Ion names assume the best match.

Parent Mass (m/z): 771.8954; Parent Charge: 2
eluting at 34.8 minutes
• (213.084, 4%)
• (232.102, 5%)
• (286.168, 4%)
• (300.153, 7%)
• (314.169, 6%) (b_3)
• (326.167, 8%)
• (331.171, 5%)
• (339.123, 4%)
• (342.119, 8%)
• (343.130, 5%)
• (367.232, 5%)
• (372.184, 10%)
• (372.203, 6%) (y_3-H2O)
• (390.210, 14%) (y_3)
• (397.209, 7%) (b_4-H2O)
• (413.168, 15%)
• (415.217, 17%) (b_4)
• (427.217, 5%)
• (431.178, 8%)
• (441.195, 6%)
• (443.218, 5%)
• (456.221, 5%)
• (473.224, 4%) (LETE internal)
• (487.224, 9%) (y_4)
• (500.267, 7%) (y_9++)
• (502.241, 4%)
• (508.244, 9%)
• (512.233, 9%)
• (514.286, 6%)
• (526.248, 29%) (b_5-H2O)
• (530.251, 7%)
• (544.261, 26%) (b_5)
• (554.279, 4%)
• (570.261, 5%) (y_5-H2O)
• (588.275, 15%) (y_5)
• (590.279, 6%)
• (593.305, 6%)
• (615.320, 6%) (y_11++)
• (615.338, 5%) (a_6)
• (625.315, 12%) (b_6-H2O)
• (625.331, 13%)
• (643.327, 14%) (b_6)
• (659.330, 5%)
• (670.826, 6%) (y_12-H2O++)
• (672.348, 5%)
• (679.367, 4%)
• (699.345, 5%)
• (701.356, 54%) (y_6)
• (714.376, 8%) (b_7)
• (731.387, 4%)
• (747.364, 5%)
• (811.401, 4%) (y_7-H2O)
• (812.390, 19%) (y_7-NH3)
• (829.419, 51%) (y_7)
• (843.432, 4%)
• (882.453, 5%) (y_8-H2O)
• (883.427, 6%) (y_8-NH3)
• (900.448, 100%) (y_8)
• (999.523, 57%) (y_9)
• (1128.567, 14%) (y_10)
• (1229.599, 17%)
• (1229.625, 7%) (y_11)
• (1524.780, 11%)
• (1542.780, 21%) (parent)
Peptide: ALETEVAQLTD[Dehydrated]QSR 70%; alternatively ALETEVAQLT[Dehydrated]DQSR 10%; alternatively ALETEVAQLTDQS[Dehydrated]R 10%
Observed mass: 1541.776 Da

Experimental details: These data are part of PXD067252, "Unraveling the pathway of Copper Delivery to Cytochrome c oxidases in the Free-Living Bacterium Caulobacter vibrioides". Sample source (organism): Caulobacter vibrioides NA1000. Conditions of this sample: strain: NA1000; material: whole cells. The digestion used trypsin. The instrument in this experiment was timsTOF Pro.